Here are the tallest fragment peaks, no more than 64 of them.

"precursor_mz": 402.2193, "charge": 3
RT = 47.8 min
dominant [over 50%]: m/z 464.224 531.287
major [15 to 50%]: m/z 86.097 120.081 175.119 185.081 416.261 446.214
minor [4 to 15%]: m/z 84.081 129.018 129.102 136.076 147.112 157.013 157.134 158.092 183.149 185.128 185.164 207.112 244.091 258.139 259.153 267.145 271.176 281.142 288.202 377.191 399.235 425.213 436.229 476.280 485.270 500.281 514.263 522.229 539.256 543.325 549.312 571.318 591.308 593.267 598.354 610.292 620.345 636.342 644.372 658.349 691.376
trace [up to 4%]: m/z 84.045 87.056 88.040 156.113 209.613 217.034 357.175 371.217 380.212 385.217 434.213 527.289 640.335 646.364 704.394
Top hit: RYGSPIDQIR
Probability: 0.99
Molecular formula: C52H85N17O16
Theoretical neutral mass: 1203.6360 Da
Mass error: +0.0 ppm
Share of listed intensity explained: 59%
Protein match: Spore cortex lytic enzyme (BATR1942_00375, A0ABN3Z4V8)
Position in protein: 18-27
Taxon: Bacillus atrophaeus
Labelled peaks: 84.045 Q-17 immonium, 86.097 L/I immonium, 88.040 D immonium, 136.076 Y immonium, 158.092 y1-17, 175.119 y1, 244.091 int DQ, 271.176 y2-17, 281.142 b5(2+), 288.202 y2, 357.175 int IDQ, 371.217 y6(2+), 377.191 b3, 399.235 y3-17, 416.261 y3, 436.229 a4, 446.214 b4-18, 464.224 b4, 514.263 y4-17, 531.287 y4, 644.372 y5
Probable second peptide in the scan: KLQDLANSYR [z=3] - 425.213 y3, 485.270 b4, 539.256 y4, 598.354 b5, 610.292 y5

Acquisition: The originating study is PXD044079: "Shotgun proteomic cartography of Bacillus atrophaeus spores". Species of origin: Bacillus atrophaeus ATCC 9372. The sample: strain: ATCC 9372; material: spores; extract: SDS-PAGE single band, trypsin digest. Enzyme: trypsin. Instrument used: Q Exactive HF.